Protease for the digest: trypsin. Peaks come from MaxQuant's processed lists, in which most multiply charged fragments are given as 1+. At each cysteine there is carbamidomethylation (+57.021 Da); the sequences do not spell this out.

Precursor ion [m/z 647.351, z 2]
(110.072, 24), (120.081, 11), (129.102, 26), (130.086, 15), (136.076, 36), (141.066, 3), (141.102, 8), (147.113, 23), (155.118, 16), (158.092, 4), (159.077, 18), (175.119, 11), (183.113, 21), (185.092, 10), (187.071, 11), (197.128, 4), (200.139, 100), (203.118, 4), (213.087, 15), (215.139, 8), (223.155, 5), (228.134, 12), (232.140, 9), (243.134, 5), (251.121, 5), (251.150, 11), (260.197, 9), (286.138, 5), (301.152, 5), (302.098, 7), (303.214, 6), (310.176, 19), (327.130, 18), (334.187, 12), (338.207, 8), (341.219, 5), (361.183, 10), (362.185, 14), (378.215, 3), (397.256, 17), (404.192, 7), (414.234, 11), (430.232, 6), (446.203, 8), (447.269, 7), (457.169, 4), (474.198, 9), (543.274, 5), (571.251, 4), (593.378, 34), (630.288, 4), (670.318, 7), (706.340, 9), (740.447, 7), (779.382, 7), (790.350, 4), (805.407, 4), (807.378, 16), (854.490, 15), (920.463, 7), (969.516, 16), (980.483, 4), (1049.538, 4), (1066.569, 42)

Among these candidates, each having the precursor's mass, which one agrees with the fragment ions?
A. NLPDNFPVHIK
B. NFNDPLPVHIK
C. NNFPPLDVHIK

A. Matched b and y ions: 9 for A, 4 for B and 3 for C.

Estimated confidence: 99%
Fragment matches:
147.113 → y_1 +K
260.197 → y_2 +I
397.256 → y_3 +H
593.378 → y_5 +PV
740.447 → y_6 +F
854.490 → y_7 +N
969.516 → y_8 +D
1066.569 → y_9 +P
228.134 → b_2 +NL
129.102 → y_1-H2O
130.086 → y_1-NH3
1049.538 → y_9-NH3
200.139 → a_2
185.092 → int(PD-CO)
197.128 → int(PV)
213.087 → int(PD)
223.155 → int(HI-CO)
251.150 → int(HI)
327.130 → int(PDN)
334.187 → int(PVH)
447.269 → int(PVHI)
474.198 → int(PDNF)
571.251 → int(PDNFP)
670.318 → int(PDNFPV)
110.072 → immonium H
120.081 → immonium F